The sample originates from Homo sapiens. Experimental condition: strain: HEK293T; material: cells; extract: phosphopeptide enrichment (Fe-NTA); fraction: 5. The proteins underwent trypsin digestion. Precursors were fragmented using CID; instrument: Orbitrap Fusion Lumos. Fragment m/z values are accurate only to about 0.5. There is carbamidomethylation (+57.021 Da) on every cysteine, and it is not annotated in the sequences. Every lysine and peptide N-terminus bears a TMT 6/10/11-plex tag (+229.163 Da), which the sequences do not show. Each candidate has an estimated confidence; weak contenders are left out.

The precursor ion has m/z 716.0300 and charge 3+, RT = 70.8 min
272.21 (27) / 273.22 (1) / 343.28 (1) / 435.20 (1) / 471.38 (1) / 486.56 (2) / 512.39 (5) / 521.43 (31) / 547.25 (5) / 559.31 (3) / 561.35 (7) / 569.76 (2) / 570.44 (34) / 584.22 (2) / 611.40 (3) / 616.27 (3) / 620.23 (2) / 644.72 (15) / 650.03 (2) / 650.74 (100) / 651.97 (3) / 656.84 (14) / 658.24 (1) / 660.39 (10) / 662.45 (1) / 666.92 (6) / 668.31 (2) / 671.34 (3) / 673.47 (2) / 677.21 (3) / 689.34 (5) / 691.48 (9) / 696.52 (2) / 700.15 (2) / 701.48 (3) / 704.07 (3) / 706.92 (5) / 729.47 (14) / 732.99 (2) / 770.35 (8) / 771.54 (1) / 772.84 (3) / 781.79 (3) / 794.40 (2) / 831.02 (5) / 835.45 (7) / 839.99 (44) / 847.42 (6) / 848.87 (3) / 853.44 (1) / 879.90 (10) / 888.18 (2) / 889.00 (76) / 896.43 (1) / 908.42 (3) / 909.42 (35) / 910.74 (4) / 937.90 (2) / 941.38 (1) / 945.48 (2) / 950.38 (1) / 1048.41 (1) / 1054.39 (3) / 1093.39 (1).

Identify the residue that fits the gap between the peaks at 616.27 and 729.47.
Taking the difference yields 113.20, in agreement with leucine or isoleucine (L/I), residue mass 113.08.

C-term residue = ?
Arginine [R].

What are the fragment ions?
y2	272.21
y7^2+	570.44
y11^2+	794.40
b3	559.31
b4	616.27
b5	729.47
b11^2+	847.42
y7-98^2+	521.43
y9-98^2+	660.39
b7-98	909.42
b12-98^2+	889.00

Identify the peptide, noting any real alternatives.
  ISEGLPT(ph)PTKMT(ph)PR (95%)